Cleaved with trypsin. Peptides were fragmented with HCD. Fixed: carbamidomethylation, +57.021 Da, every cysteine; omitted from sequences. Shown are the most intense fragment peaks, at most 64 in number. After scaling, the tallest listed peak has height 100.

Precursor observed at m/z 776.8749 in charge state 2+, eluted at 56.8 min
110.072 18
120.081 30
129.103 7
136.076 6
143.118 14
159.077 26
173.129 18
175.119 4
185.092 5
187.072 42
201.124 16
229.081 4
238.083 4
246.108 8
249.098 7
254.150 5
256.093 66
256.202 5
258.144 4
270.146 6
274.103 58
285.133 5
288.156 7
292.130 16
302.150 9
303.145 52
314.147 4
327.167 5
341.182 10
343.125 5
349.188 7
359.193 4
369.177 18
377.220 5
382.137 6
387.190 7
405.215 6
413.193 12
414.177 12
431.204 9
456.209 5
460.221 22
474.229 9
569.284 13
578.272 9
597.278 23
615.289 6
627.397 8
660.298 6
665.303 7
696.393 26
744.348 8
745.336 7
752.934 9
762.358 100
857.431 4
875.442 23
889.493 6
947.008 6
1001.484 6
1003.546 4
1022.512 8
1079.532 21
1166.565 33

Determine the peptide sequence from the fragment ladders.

Precursor: m/z 776.8749; charge: 2+; neutral mass: 1551.735 Da.

We read the y series from the C-terminus, starting from water plus a proton (19.018):
y2 303.145: +284.127 = a gap that fits F + H (order open)
y3 431.204: +128.059 = Q
y4 578.272: +147.068 = F
y5 665.303: +87.031 = S
y6 762.358: +97.055 = P
y7 875.442: +113.084 = L/I
y8 1022.512: +147.070 = F
y9 1079.532: +57.020 = G
y10 1166.565: +87.033 = S
Subtract the last y ion from the whole peptide (MH+): 386.18 = an open gap

b series from the N-terminal end, starting value H+ (1.007):
b? 187.072: +186.065 = a gap that fits W, or A + D, or E + G (order open)
b? 274.103: +87.031 = S
b? 387.190: +113.087 = L/I

Sequence with mass gaps: [186.065]SLSGFLPSFQ[284.127]. L is written for L/I.

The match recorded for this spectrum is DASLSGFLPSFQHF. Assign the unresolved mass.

- DA: calculated 186.064, observed 186.065
- HF: calculated 284.127, observed 284.127
Whole peptide: calculated 1551.736 Da, measured 1551.735.

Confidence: near certain
Fragment assignments: 110.072 is H immonium; 120.081 is F immonium; 159.077 is a2; 173.129 is int SL-CO; 185.092 is int PS; 187.072 is b2; 201.124 is int SL; 246.108 is a3; 256.093 is b3-H2O; 258.144 is int LSG; 270.146 is int SLS-H2O; 274.103 is b3; 285.133 is y2-H2O; 288.156 is int SLS; 292.130 is int SGF; 303.145 is y2; 359.193 is a4; 369.177 is b4-H2O; 387.190 is b4; 405.215 is int LSGF; 413.193 is y3-H2O; 414.177 is y3-NH3; 431.204 is y3; 456.209 is b5-H2O; 460.221 is int PSFQ; 578.272 is y4; 597.278 is int PSFQH; 660.298 is b7-H2O; 665.303 is y5; 744.348 is y6-H2O; 745.336 is y6-NH3; 762.358 is y6; 857.431 is y7-H2O; 875.442 is y7; 1022.512 is y8; 1079.532 is y9; 1166.565 is y10